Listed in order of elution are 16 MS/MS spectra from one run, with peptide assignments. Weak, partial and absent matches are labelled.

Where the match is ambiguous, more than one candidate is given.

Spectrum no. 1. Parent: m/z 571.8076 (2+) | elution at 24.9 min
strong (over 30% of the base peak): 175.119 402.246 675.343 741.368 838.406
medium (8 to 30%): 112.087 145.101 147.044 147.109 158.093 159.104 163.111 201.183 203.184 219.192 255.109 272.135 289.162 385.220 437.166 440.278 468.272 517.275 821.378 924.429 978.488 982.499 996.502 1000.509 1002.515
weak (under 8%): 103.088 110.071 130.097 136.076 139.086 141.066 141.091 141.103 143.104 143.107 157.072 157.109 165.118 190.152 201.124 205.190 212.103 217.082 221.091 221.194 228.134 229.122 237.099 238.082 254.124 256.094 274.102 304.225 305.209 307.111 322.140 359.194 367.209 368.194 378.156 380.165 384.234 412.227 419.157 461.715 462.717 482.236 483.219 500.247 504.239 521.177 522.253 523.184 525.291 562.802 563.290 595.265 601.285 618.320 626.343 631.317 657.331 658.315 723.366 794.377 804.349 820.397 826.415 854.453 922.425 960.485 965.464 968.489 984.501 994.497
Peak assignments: 112.087 -> R-NH3 immonium, 136.076 -> Y immonium, 157.109 -> y1-H2O, 158.093 -> y1-NH3, 175.119 -> y1, 256.094 -> int(GTD-H2O), 272.135 -> y2-NH3, 274.102 -> int(GTD), 289.162 -> y2, 384.234 -> y3-H2O, 385.220 -> y3-NH3, 402.246 -> y3, 440.278 -> a1, 468.272 -> b1, 500.247 -> y4-NH3, 517.275 -> y4, 525.291 -> b2, 562.802 -> prec-H2O++, 563.290 -> prec-NH3++, 601.285 -> y5-NH3, 618.320 -> y5, 626.343 -> b3, 657.331 -> y6-H2O, 658.315 -> y6-NH3, 675.343 -> y6, 723.366 -> b4-H2O, 741.368 -> b4, 854.453 -> b5, 968.489 -> b6
Hits:
1. [iTRAQ8plex]-YGTDLNR	0.99
Modified residues: an iTRAQ 8-plex tag on the N-terminus | Monoisotopic mass: 1141.6034 Da | Precursor mass error: -2.4 ppm | Matched intensity: 43% | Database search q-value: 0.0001 | Observed mass: 1141.601 Da | Order not shown by the fragments: none

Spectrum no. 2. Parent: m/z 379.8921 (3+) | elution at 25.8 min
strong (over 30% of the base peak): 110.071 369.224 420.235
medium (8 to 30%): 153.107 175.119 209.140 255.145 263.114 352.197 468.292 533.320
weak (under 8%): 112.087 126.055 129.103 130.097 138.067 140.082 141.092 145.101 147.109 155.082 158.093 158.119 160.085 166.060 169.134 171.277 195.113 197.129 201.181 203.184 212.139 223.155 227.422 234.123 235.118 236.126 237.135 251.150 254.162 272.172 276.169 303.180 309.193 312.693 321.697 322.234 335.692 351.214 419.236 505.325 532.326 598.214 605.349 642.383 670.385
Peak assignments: 110.071 -> H immonium, 112.087 -> R-NH3 immonium, 158.093 -> y1-NH3, 169.134 -> int(VP-CO), 175.119 -> y1, 195.113 -> int(PP), 197.129 -> int(VP), 209.140 -> int(HV-CO), 223.155 -> int(IH-CO), 237.135 -> int(HV), 251.150 -> int(IH), 254.162 -> y2-H2O, 255.145 -> y2-NH3, 272.172 -> y2, 303.180 -> y5++, 335.692 -> b3++, 351.214 -> y6-NH3++, 352.197 -> y3-NH3, 369.224 -> y3, 420.235 -> b1, 468.292 -> y4, 505.325 -> a2, 533.320 -> b2, 605.349 -> y5, 642.383 -> a3, 670.385 -> b3
Hits:
1. [iTRAQ8plex]-DIHVPPR	0.99
Modified residues: an iTRAQ 8-plex tag on the N-terminus | Monoisotopic mass: 1136.6609 Da | Precursor mass error: -5.6 ppm | Matched intensity: 82% | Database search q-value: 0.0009 | Observed mass: 1136.654 Da | Order not shown by the fragments: none

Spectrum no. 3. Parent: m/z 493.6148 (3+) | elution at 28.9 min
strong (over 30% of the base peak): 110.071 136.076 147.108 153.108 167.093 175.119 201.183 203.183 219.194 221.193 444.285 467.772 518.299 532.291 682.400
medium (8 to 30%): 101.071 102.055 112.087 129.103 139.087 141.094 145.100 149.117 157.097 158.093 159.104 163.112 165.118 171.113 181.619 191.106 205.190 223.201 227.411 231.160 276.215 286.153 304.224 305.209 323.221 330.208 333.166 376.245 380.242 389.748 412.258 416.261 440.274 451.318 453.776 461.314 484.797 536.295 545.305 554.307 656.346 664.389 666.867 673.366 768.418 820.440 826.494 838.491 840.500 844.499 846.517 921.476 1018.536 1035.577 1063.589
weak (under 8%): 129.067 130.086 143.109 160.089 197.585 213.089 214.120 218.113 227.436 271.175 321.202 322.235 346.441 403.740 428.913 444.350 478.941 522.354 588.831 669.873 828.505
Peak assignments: 101.071 -> Q immonium, 102.055 -> E immonium, 112.087 -> R-NH3 immonium, 158.093 -> y1-NH3, 175.119 -> y1, 231.160 -> b1++, 271.175 -> b2-NH3++, 286.153 -> y2-NH3, 305.209 -> tag ion, 321.202 -> b3-H2O++, 330.208 -> b3++, 403.740 -> b4++, 416.261 -> y3, 461.314 -> b1, 467.772 -> b5++, 532.291 -> b6++, 545.305 -> y4, 588.831 -> b7++, 656.346 -> y5-NH3, 673.366 -> y5, 820.440 -> y6, 921.476 -> y7, 1018.536 -> y8, 1063.589 -> b6
Hits:
1. [iTRAQ8plex]-RPTFQELQR	0.99
Modified residues: an iTRAQ 8-plex tag on the N-terminus | Monoisotopic mass: 1477.8308 Da | Precursor mass error: -5.6 ppm | Matched intensity: 23% | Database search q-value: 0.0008 | Observed mass: 1477.823 Da | Order not shown by the fragments: none

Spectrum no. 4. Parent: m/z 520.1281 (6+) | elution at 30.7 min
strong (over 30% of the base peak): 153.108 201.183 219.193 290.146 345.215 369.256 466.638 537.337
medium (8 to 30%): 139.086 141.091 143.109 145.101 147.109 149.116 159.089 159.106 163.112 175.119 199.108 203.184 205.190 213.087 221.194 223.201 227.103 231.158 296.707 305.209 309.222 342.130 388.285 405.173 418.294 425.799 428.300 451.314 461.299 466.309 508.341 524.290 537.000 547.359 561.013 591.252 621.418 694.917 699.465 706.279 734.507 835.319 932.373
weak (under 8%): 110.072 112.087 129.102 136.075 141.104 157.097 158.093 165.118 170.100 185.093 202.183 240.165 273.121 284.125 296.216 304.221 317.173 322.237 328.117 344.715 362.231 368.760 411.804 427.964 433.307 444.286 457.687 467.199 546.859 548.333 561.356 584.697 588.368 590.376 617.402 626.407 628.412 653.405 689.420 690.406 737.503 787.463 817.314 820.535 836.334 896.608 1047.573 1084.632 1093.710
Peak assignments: 112.087 -> R-NH3 immonium, 158.093 -> y1-NH3, 159.089 -> W immonium, 175.119 -> y1, 273.121 -> y2-NH3, 284.125 -> int(PDA), 290.146 -> y2, 342.130 -> int(PED), 369.256 -> b1++, 405.173 -> y3, 425.799 -> b2++, 428.300 -> b3+++, 457.687 -> y7-H2O++, 466.638 -> b4+++, 537.337 -> b6+++, 561.013 -> b7+++, 584.697 -> b8+++, 591.252 -> y4, 690.406 -> int(DAAK[iTRAQ8plex]), 699.465 -> b4++, 706.279 -> y5, 737.503 -> b1, 787.463 -> int(PDAAK[iTRAQ8plex]), 817.314 -> y6-H2O, 835.319 -> y6, 932.373 -> y7
Hits:
1. [iTRAQ8plex]-K[iTRAQ8plex]IK[iTRAQ8plex]DPDAAK[iTRAQ8plex]PEDWDDR	0.99
Modified residues: an iTRAQ 8-plex tag on the N-terminus, an iTRAQ 8-plex tag on K1, an iTRAQ 8-plex tag on K3 and an iTRAQ 8-plex tag on K9 | Monoisotopic mass: 3114.7384 Da | Precursor mass error: -4.3 ppm | Matched intensity: 35% | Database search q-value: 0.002 | Observed mass: 3114.725 Da | Order not shown by the fragments: P5-D6

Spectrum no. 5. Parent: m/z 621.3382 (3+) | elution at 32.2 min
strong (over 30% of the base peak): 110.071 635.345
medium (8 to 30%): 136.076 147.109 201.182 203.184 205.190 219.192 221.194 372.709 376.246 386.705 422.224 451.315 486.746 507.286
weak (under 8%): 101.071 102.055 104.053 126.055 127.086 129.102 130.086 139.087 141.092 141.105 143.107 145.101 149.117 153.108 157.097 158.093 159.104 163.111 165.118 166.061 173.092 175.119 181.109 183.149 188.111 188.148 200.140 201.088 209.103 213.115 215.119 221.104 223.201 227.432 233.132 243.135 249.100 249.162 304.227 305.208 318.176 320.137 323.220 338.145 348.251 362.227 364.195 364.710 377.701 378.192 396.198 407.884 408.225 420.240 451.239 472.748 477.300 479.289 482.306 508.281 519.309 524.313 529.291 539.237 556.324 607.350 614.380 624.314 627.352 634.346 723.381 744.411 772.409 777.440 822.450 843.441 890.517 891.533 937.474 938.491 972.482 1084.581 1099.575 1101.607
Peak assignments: 101.071 -> Q immonium, 102.055 -> E immonium, 104.053 -> M immonium, 110.071 -> H immonium, 136.076 -> Y immonium, 173.092 -> int(AE-CO), 181.109 -> int(HA-CO), 201.088 -> int(AE), 209.103 -> int(HA), 305.208 -> tag ion, 338.145 -> int(HAE), 348.251 -> a1, 376.246 -> b1, 377.701 -> b4-H2O++, 378.192 -> b4-NH3++, 386.705 -> b4++, 422.224 -> b5++, 451.315 -> y1, 479.289 -> a2, 486.746 -> b6++, 507.286 -> b2, 607.350 -> a3, 614.380 -> y2, 635.345 -> b3, 744.411 -> a4, 772.409 -> b4, 777.440 -> y3, 843.441 -> b5, 890.517 -> y4, 972.482 -> b6
Hits:
1. [iTRAQ8plex]-AMQHAEIYYK[iTRAQ8plex]	0.99
Modified residues: an iTRAQ 8-plex tag on the N-terminus and an iTRAQ 8-plex tag on K10 | Monoisotopic mass: 1861.0018 Da | Precursor mass error: -4.8 ppm | Matched intensity: 55% | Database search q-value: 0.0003 | Observed mass: 1860.993 Da | Order not shown by the fragments: none

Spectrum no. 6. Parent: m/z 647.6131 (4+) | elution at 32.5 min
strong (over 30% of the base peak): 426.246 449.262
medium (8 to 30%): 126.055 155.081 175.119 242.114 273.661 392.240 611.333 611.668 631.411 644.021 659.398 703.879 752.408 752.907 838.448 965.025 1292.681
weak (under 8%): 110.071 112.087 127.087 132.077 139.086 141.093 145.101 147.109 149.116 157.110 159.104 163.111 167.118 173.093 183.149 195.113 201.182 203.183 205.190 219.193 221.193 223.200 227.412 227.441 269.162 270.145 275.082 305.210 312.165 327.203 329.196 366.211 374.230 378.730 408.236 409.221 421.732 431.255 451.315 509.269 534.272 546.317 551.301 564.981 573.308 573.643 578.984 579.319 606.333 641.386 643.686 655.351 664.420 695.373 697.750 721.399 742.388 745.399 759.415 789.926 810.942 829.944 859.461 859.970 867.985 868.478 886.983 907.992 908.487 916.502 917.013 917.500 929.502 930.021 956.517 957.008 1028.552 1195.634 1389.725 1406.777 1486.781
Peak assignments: 112.087 -> R-NH3 immonium, 157.110 -> y1-H2O, 175.119 -> y1, 305.210 -> tag ion, 312.165 -> y3-NH3, 329.196 -> y3, 392.240 -> b1, 408.236 -> y4-H2O, 409.221 -> y4-NH3, 426.246 -> y4, 431.255 -> b2-H2O, 449.262 -> b2, 546.317 -> b3, 578.984 -> y16+++, 579.319 -> y16+++ 13C, 611.333 -> y17+++, 611.668 -> y17+++ 13C, 631.411 -> a4, 641.386 -> b4-H2O, 643.686 -> y18+++, 659.398 -> b4, 721.399 -> b18+++, 810.942 -> y15-NH3++, 859.461 -> y16-NH3++, 867.985 -> y16++, 907.992 -> y17-NH3++, 908.487 -> y17-NH3++ 13C, 916.502 -> y17++, 956.517 -> y18-NH3++, 965.025 -> y18++
Hits:
1. [iTRAQ8plex]-SGPLPPPPAERPPPPVRDPPGR	0.90
Modified residues: an iTRAQ 8-plex tag on the N-terminus | Monoisotopic mass: 2586.4337 Da | Precursor mass error: -4.0 ppm | Matched intensity: 47% | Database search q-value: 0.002 | Observed mass: 2586.423 Da | Order not shown by the fragments: P7-D18, P20-G21

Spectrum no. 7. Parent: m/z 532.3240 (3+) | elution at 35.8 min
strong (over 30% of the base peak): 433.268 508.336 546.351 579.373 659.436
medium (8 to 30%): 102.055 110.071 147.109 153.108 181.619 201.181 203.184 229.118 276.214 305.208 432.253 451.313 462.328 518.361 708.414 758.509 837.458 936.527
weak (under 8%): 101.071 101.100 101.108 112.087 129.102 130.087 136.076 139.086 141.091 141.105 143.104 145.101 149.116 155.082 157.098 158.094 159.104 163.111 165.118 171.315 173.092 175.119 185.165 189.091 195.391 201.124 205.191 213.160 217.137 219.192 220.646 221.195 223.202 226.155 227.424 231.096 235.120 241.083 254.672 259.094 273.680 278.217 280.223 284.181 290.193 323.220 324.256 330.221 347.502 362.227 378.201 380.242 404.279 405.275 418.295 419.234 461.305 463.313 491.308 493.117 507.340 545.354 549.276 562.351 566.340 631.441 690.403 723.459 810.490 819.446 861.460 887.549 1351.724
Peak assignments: 101.071 -> Q immonium, 102.055 -> E immonium, 290.193 -> y2++, 305.208 -> tag ion, 405.275 -> a1, 433.268 -> b1, 451.313 -> y1, 518.361 -> a2, 546.351 -> b2, 562.351 -> y2-NH3, 579.373 -> y2, 631.441 -> a3, 659.436 -> b3, 936.527 -> y5
Hits:
1. [iTRAQ8plex]-QLLEDLQK[iTRAQ8plex]	0.65
2. [iTRAQ8plex]-LQLEIDQK[iTRAQ8plex]	0.10
3. [iTRAQ8plex]-QLLEDIQK[iTRAQ8plex]	0.05
Observed mass: 1593.950 Da

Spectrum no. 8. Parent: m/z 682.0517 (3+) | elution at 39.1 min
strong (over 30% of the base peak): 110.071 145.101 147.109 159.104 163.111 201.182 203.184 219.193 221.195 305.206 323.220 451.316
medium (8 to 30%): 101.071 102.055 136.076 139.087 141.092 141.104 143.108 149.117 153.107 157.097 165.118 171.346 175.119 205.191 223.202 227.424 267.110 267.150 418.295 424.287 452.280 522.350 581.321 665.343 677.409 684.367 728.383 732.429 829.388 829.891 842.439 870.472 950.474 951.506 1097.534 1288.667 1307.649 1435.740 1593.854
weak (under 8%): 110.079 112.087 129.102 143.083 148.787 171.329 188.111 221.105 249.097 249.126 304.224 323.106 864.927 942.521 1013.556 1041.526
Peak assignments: 101.071 -> Q immonium, 102.055 -> E immonium, 112.087 -> R-NH3 immonium, 424.287 -> a1, 451.316 -> y1, 452.280 -> b1, 581.321 -> b2, 677.409 -> y3, 684.367 -> b9++, 728.383 -> b3, 732.429 -> y10++, 842.439 -> b4, 1041.526 -> b6, 1593.854 -> b11
Hits:
1. [iTRAQ8plex]-FEFNQALGRPEK[iTRAQ8plex]	0.99
Modified residues: an iTRAQ 8-plex tag on the N-terminus and an iTRAQ 8-plex tag on K12 | Monoisotopic mass: 2043.1363 Da | Precursor mass error: -1.5 ppm | Matched intensity: 18% | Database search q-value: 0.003 | Observed mass: 2043.133 Da | Order not shown by the fragments: Q5-A6, L7-R9, P10-E11

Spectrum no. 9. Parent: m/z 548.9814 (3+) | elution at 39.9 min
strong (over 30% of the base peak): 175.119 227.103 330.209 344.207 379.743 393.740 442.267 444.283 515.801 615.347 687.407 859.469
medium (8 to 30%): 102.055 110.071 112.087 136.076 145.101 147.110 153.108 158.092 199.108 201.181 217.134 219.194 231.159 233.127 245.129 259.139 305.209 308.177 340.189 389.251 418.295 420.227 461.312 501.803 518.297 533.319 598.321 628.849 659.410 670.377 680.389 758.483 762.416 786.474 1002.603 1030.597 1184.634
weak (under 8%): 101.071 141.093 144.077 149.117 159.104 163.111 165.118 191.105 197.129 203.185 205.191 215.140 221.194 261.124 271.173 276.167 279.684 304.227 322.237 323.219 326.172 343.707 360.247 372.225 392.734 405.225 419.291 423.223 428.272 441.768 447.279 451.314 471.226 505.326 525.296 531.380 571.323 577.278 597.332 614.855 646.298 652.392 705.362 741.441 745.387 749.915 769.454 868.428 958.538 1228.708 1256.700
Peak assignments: 102.055 -> E immonium, 112.087 -> R-NH3 immonium, 158.092 -> y1-NH3, 175.119 -> y1, 197.129 -> int(VP), 199.108 -> int(PE-CO), 215.140 -> int(IT), 217.134 -> int(PF-CO), 227.103 -> int(PE), 231.159 -> b1++, 245.129 -> int(PF), 259.139 -> y2-NH3, 271.173 -> b2-NH3++, 276.167 -> y2, 279.684 -> b2++, 308.177 -> y5++, 326.172 -> int(PEV), 340.189 -> int(PEI), 344.207 -> b3++, 372.225 -> y3-NH3, 389.251 -> y3, 393.740 -> b4++, 423.223 -> int(PEVP), 442.267 -> b5++, 461.312 -> b1, 471.226 -> int(PFPE), 515.801 -> b6++, 518.297 -> y4, 597.332 -> y5-H2O, 598.321 -> y5-NH3, 615.347 -> y5, 628.849 -> b8++, 659.410 -> a3, 670.377 -> b3-NH3, 687.407 -> b3, 745.387 -> y6-NH3, 758.483 -> a4, 762.416 -> y6, 769.454 -> b4-NH3, 786.474 -> b4, 859.469 -> y7, 958.538 -> y8, 1002.603 -> a6, 1030.597 -> b6, 1184.634 -> y10, 1256.700 -> b8
Hits:
1. [iTRAQ8plex]-RPEVPFPEITR	0.99
Modified residues: an iTRAQ 8-plex tag on the N-terminus | Monoisotopic mass: 1643.9302 Da | Precursor mass error: -4.8 ppm | Matched intensity: 64% | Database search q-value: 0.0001 | Observed mass: 1643.922 Da | Order not shown by the fragments: none

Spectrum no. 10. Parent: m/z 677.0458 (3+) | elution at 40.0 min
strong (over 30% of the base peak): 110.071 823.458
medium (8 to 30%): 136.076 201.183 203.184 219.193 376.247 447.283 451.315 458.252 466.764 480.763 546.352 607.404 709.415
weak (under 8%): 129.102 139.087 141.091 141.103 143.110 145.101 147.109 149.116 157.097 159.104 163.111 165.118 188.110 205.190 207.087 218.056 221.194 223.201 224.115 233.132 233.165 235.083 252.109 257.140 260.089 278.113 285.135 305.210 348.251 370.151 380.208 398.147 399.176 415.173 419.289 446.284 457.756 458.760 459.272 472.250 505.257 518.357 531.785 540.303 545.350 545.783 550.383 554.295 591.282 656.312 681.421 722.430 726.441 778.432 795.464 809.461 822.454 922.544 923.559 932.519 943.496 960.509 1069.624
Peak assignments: 110.071 -> H immonium, 129.102 -> int(GV-CO), 136.076 -> Y immonium, 157.097 -> int(GV), 224.115 -> int(NH-CO), 252.109 -> int(NH), 257.140 -> int(HF-CO), 260.089 -> int(SDG), 278.113 -> int(YN), 285.135 -> int(HF), 305.210 -> tag ion, 348.251 -> a1, 376.247 -> b1, 399.176 -> int(NHF), 419.289 -> a2, 447.283 -> b2, 451.315 -> y1, 472.250 -> b6-NH3++, 480.763 -> b6++, 518.357 -> a3, 545.783 -> b7-NH3++, 546.352 -> b3, 550.383 -> y2, 554.295 -> b7++, 607.404 -> y3, 681.421 -> a4, 709.415 -> b4, 722.430 -> y4, 795.464 -> a5, 809.461 -> y5, 823.458 -> b5, 922.544 -> y6, 932.519 -> a6, 943.496 -> b6-NH3, 960.509 -> b6
Hits:
1. [iTRAQ8plex]-AAVYNHFISDGVK[iTRAQ8plex]	0.99
Modified residues: an iTRAQ 8-plex tag on the N-terminus and an iTRAQ 8-plex tag on K13 | Monoisotopic mass: 2028.1254 Da | Precursor mass error: -4.8 ppm | Matched intensity: 72% | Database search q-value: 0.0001 | Observed mass: 2028.116 Da | Order not shown by the fragments: none

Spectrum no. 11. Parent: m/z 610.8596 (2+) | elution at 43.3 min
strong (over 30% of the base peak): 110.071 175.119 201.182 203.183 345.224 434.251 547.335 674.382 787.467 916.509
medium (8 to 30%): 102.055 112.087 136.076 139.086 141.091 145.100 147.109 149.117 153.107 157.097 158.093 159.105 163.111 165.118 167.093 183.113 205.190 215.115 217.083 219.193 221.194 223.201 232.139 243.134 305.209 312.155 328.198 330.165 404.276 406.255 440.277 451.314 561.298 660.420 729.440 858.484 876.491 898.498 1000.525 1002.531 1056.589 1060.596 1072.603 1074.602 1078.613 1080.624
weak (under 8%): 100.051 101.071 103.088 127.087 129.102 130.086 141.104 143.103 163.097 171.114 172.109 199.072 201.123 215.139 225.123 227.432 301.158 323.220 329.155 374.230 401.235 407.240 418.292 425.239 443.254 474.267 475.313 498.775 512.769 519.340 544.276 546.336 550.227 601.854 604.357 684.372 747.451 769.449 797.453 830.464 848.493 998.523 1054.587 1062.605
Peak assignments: 102.055 -> E immonium, 112.087 -> R-NH3 immonium, 158.093 -> y1-NH3, 175.119 -> y1, 215.115 -> y2-NH3, 232.139 -> y2, 305.209 -> tag ion, 312.155 -> int(LSE-H2O), 328.198 -> y3-NH3, 330.165 -> int(LSE), 345.224 -> y3, 406.255 -> a1, 434.251 -> b1, 474.267 -> y4, 519.340 -> a2, 544.276 -> y5-NH3, 547.335 -> b2, 561.298 -> y5, 601.854 -> prec-H2O++, 660.420 -> b3, 674.382 -> y6, 729.440 -> b4-H2O, 747.451 -> b4, 769.449 -> y7-H2O, 787.467 -> y7, 858.484 -> b5-H2O, 876.491 -> b5
Hits:
1. [iTRAQ8plex]-EILSELGR	0.99
Modified residues: an iTRAQ 8-plex tag on the N-terminus | Monoisotopic mass: 1219.7079 Da | Precursor mass error: -2.7 ppm | Matched intensity: 38% | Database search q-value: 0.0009 | Observed mass: 1219.705 Da | Order not shown by the fragments: none

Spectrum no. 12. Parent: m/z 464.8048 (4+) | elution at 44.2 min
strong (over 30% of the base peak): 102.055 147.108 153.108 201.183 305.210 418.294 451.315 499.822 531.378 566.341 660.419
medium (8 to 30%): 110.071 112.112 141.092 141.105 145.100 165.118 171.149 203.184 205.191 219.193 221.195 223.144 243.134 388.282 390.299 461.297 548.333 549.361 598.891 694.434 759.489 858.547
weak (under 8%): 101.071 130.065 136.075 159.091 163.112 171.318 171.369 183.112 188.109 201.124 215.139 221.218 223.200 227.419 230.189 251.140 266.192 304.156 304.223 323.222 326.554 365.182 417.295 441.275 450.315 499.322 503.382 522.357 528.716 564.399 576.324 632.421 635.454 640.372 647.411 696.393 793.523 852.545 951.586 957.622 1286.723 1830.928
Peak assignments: 102.055 -> E immonium, 215.139 -> int(LE-CO), 243.134 -> int(LE), 305.210 -> tag ion, 390.299 -> a1, 418.294 -> b1, 451.315 -> y1, 499.822 -> y3++, 503.382 -> a2, 531.378 -> b2, 548.333 -> y2-H2O, 549.361 -> y4++, 566.341 -> y2, 598.891 -> y5++, 632.421 -> a3, 660.419 -> b3, 694.434 -> b7-H2O++, 759.489 -> b4, 858.547 -> b5
Hits:
1. [iTRAQ8plex]-ILEVVK[iTRAQ8plex]DK[iTRAQ8plex]	0.99
Modified residues: an iTRAQ 8-plex tag on the N-terminus, an iTRAQ 8-plex tag on K6 and an iTRAQ 8-plex tag on K8 | Monoisotopic mass: 1855.1911 Da | Precursor mass error: -0.5 ppm | Matched intensity: 53% | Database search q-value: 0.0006 | Observed mass: 1855.190 Da | Order not shown by the fragments: none

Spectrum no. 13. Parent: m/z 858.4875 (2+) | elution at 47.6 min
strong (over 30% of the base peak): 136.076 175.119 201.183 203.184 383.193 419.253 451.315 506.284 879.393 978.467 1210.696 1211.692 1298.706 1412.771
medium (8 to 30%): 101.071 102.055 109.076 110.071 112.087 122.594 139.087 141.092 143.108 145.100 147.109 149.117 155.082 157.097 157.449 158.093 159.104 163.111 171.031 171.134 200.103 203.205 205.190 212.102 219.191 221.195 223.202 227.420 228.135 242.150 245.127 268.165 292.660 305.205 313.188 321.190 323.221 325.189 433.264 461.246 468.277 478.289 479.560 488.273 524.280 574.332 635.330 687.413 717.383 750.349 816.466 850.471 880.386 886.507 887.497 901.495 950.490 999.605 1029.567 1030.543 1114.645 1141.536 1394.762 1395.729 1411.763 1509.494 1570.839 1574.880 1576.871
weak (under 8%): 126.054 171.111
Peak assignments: 101.071 -> Q immonium, 112.087 -> R-NH3 immonium, 158.093 -> y1-NH3, 175.119 -> y1, 245.127 -> y2-NH3, 313.188 -> int(LAQ), 325.189 -> int(PNL), 419.253 -> b1, 461.246 -> y4, 478.289 -> a2, 488.273 -> b2-H2O, 506.284 -> b2, 524.280 -> int(PNLAQ), 574.332 -> y5, 687.413 -> y6, 717.383 -> b4, 886.507 -> y8, 901.495 -> b6, 999.605 -> y9, 1029.567 -> b7, 1210.696 -> y11
Hits:
1. [iTRAQ8plex]-NSPNLAQLLQASR	0.99
Modified residues: an iTRAQ 8-plex tag on the N-terminus | Monoisotopic mass: 1714.9633 Da | Precursor mass error: -1.7 ppm | Matched intensity: 25% | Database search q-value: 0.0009 | Observed mass: 1714.960 Da | Order not shown by the fragments: P3-N4, Q10-S12

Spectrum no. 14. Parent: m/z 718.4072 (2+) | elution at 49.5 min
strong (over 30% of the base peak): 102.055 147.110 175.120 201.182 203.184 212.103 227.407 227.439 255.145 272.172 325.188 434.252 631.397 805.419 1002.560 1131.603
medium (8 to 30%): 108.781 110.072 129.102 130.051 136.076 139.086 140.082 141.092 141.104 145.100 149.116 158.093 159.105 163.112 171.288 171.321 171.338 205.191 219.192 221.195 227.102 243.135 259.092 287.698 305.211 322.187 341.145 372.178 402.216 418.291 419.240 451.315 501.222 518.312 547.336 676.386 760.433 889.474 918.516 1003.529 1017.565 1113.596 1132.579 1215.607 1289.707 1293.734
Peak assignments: 102.055 -> E immonium, 158.093 -> y1-NH3, 175.120 -> y1, 255.145 -> y2-NH3, 272.172 -> y2, 305.211 -> tag ion, 372.178 -> int(IEE), 402.216 -> y3-NH3, 419.240 -> y3, 434.252 -> b1, 518.312 -> y4, 547.336 -> b2, 631.397 -> y5, 676.386 -> b3, 760.433 -> y6, 805.419 -> b4, 889.474 -> y7, 918.516 -> b5, 1002.560 -> y8, 1017.565 -> b6
Hits:
1. [iTRAQ8plex]-EIEEIVFPR	0.99
Modified residues: an iTRAQ 8-plex tag on the N-terminus | Monoisotopic mass: 1434.8025 Da | Precursor mass error: -1.9 ppm | Matched intensity: 37% | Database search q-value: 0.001 | Observed mass: 1434.800 Da | Order not shown by the fragments: none

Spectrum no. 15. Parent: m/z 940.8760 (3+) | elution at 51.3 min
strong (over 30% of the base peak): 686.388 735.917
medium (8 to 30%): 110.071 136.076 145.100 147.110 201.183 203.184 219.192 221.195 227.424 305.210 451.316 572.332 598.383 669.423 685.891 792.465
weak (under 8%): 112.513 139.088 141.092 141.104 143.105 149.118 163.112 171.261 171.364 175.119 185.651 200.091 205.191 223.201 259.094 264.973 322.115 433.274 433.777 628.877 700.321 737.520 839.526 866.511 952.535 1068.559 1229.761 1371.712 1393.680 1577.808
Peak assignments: 136.076 -> Y immonium, 305.210 -> tag ion, 433.777 -> b2++, 451.316 -> y1, 572.332 -> b5++, 598.383 -> y2, 628.877 -> b6++, 669.423 -> y3, 686.388 -> b7++, 735.917 -> b8++, 737.520 -> b1, 792.465 -> b9++, 839.526 -> y5
Hits:
1. [iTRAQ8plex]-K[iTRAQ8plex]EYGGLDVLVNNAGIAFK[iTRAQ8plex]	0.99
Modified residues: an iTRAQ 8-plex tag on the N-terminus, an iTRAQ 8-plex tag on K1 and an iTRAQ 8-plex tag on K18 | Monoisotopic mass: 2819.6313 Da | Precursor mass error: -8.9 ppm | Matched intensity: 50% | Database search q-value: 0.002 | Observed mass: 2819.606 Da | Order not shown by the fragments: Y3-G5, V10-A13, G14-I15

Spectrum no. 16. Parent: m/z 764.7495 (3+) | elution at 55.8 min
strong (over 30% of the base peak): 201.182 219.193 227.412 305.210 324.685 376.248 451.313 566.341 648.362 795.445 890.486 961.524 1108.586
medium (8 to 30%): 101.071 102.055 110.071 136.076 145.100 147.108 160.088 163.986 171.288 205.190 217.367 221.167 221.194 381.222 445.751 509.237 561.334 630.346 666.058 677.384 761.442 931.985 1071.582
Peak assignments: 101.071 -> Q immonium, 102.055 -> E immonium, 305.210 -> tag ion, 376.248 -> b1, 451.313 -> y1, 561.334 -> b3, 566.341 -> y2, 630.346 -> b4-H2O, 648.362 -> b4, 677.384 -> y3-NH3, 761.442 -> b5, 795.445 -> y4, 890.486 -> b6, 961.524 -> b7, 1108.586 -> b8
Hits:
1. [iTRAQ8plex]-AANSLEAFIFETQDK[iTRAQ8plex]	0.99
Modified residues: an iTRAQ 8-plex tag on the N-terminus and an iTRAQ 8-plex tag on K15 | Monoisotopic mass: 2291.2259 Da | Precursor mass error: +0.3 ppm | Matched intensity: 57% | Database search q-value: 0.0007 | Observed mass: 2291.227 Da | Order not shown by the fragments: A2-N3, I9-E11, T12-Q13

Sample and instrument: The sample under study is from Capra hircus. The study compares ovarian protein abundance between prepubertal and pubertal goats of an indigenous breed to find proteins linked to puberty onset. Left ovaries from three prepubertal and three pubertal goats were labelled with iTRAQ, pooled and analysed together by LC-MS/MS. Sample details: strain: Anhui white goat; material: ovary; itraq mix: prepubertal and pubertal ovaries. The peptides result from digestion with trypsin. Instrument: Q Exactive HF.